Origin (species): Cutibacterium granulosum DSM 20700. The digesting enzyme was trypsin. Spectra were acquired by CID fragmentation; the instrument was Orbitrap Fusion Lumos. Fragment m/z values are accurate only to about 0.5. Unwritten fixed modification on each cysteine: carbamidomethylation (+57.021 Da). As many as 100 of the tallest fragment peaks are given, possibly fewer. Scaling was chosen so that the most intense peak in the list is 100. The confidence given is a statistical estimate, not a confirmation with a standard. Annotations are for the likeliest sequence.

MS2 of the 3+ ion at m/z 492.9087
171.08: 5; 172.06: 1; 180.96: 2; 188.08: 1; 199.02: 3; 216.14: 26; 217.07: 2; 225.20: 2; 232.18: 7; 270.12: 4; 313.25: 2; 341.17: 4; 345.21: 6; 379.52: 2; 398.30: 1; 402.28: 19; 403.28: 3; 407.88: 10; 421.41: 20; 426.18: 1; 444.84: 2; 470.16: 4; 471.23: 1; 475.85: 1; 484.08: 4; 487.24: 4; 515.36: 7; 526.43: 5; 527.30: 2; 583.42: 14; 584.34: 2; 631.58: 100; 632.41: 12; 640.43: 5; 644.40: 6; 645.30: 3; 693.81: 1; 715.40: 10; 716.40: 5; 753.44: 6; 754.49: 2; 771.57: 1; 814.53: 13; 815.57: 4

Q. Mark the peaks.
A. 379.52 -> y7²⁺ | 526.43 -> y9²⁺ +YM | 631.58 -> y11²⁺ +PI | 421.41 -> y11³⁺ | 216.14 -> b2 +TN | 313.25 -> b3 +P | 199.02 -> b2-NH3

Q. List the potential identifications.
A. TNPIYMMVHSGAR
Assignment confidence: 0.99

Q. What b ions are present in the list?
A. b2 and b3.

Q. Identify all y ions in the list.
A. y7, y9 and y11.

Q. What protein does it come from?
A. DNA-directed RNA polymerase subunit beta' (rpoC, A0A9X5LVD1), residues 778 to 790.